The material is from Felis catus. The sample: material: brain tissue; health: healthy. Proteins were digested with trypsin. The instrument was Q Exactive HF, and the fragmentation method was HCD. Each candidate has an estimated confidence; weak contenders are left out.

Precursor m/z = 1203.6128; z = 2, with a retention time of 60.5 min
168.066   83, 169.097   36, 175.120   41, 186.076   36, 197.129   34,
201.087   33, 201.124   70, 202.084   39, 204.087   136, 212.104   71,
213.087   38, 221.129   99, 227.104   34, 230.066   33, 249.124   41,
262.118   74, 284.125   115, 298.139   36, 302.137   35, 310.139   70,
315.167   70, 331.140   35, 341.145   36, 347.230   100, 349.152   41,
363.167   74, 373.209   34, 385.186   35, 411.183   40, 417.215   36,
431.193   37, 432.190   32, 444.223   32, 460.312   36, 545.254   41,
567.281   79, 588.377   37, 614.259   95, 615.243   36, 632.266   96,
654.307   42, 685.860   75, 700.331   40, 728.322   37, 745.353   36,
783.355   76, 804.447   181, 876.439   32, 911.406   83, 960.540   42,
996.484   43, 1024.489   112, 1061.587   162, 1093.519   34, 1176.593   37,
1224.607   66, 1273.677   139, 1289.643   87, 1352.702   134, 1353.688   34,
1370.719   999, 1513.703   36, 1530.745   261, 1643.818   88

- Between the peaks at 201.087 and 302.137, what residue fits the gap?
  The observed gap, 101.050, agrees with the residue mass of threonine (T), 101.048.

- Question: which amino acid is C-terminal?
  Lysine (K).

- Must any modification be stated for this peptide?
  Yes, the following: carbamidomethylation on C9.

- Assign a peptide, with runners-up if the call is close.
  EATFNSLLC[+57.0215]PPDTGVSEQLSLK, 0.99

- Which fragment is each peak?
  y3 at 347.230 | y4 at 460.312 | y5 at 588.377 | y7 at 804.447 | y9 at 960.540 | y10 at 1061.587 | y11 at 1176.593 | y12 at 1273.677 | y13 at 1370.719 | y13^2 at 685.860 | y14 at 1530.745 | y15 at 1643.818 | b2 at 201.087 | b3 at 302.137 | b8 at 876.439 | y13-H2O at 1352.702 | y13-NH3 at 1353.688 | y14-NH3 at 1513.703 | b3-H2O at 284.125 | b4-H2O at 431.193 | b6-H2O at 632.266 | b7-H2O at 745.353 | int(SL) at 201.124 | int(NS) at 202.084 | int(PD) at 213.087 | int(TF-CO) at 221.129 | int(TF) at 249.124 | int(FN) at 262.118 | int(PPD) at 310.139 | int(NSL) at 315.167 | int(FNS-H2O) at 331.140 | int(FNS) at 349.152 | int(TFN) at 363.167 | int(PPDTGV) at 567.281

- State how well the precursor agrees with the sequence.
  +13.5 ppm, based on a calculated m/z of 1203.5965.

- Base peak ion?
  Peak at m/z 1370.719, assigned y13: the last 13 residues (PPDTGVSEQLSLK), charge 1+.